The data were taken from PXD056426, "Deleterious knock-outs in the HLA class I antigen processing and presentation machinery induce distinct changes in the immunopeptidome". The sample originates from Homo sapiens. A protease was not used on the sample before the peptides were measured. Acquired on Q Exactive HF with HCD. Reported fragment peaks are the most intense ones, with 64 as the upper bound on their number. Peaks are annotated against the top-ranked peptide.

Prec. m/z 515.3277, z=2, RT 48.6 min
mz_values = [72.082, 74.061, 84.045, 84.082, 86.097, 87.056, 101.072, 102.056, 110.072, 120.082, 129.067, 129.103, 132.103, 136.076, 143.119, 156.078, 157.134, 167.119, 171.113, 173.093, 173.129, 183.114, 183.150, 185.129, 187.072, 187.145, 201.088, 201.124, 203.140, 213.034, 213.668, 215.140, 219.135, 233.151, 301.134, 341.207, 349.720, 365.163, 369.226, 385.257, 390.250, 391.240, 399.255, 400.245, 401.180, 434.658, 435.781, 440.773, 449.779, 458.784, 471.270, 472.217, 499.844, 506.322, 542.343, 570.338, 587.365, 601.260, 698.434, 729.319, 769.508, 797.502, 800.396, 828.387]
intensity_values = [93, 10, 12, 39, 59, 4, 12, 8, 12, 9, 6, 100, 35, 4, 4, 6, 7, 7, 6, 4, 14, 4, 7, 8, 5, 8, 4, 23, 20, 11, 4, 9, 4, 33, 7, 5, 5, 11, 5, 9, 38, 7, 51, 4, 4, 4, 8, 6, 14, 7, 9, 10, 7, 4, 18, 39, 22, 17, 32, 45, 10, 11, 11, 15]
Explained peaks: 72.082 = immonium V; 74.061 = immonium T; 84.082 = immonium K-NH3; 86.097 = immonium L/I; 87.056 = immonium N; 132.103 = y1; 173.129 = internal-VT-CO; 183.114 = internal-VT-H2O; 201.124 = internal-VT; 215.140 = y2-H2O; 233.151 = y2; 341.207 = b6-NH3 2+; 349.720 = b6 2+; 390.250 = b7-H2O 2+; 399.255 = b7 2+; 440.773 = b8-H2O 2+; 449.779 = b8 2+; 471.270 = b4; 506.322 = precursor-H2O 2+; 542.343 = a5; 570.338 = b5; 698.434 = b6; 769.508 = a7; 797.502 = b7
Best candidate: RVTNVKVTL, 0.98
Modified residues: none
Elemental formula: C45H84N14O13
Theoretical neutral mass: 1028.6342 Da
Precursor mass error: +6.4 ppm
Matched intensity: 55%
Bond coverage: 5 of 8
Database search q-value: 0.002
From protein: Heat shock protein 75 kDa, mitochondrial (TRAP1, Q12931)
Species: Homo sapiens
Measured neutral mass: 1028.641 Da
Order not fixed by the main ion series: R1-N4
Probably mixed in: REDAEQVAL (2+, m/z 515.77): 203.140 = y2; 401.180 = b3; 472.217 = b4; 601.260 = b5; 729.319 = b6; 828.387 = b7